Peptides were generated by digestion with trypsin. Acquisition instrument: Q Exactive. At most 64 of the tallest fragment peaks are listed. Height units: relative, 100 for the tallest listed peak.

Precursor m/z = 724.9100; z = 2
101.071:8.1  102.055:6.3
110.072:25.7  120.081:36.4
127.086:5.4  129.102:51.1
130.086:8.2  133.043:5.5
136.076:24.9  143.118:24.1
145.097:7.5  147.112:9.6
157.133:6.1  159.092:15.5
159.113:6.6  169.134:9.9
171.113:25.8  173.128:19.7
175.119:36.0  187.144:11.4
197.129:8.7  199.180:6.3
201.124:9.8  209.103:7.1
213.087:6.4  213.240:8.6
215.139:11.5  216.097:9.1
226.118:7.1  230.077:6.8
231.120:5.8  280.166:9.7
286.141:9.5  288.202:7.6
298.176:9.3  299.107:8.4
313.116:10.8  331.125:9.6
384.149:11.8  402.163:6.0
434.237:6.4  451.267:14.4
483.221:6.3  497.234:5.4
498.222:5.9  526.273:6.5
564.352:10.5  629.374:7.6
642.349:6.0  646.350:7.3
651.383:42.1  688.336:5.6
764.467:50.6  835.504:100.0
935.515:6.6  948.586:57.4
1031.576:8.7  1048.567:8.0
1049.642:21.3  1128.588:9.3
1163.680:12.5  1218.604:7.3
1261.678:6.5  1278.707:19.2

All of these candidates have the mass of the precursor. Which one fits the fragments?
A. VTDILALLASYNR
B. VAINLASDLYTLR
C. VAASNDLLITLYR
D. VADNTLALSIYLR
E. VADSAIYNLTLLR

The answer is D, VADNTLALSIYLR. Tally of matched b and y ions: 2 for A, 5 for B, 4 for C, 13 for D and 6 for E.

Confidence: 0.99
Fragment ions: 175.119 y1, 288.202 y2, 451.267 y3, 564.352 y4, 651.383 y5, 764.467 y6, 835.504 y7, 948.586 y8, 1049.642 y9, 1163.680 y10, 1278.707 y11, 171.113 b2, 286.141 b3, 434.237 y3-NH3, 1261.678 y11-NH3, 483.221 b5-H2O, 143.118 a2, 173.128 int LS-CO, 187.144 int TL-CO, 197.129 int TL-H2O, 201.124 int LS, 215.139 int TL, 216.097 int NT, 230.077 int DN, 313.116 int DNT-H2O, 331.125 int DNT, 402.163 int ADNT, 136.076 imm(Y)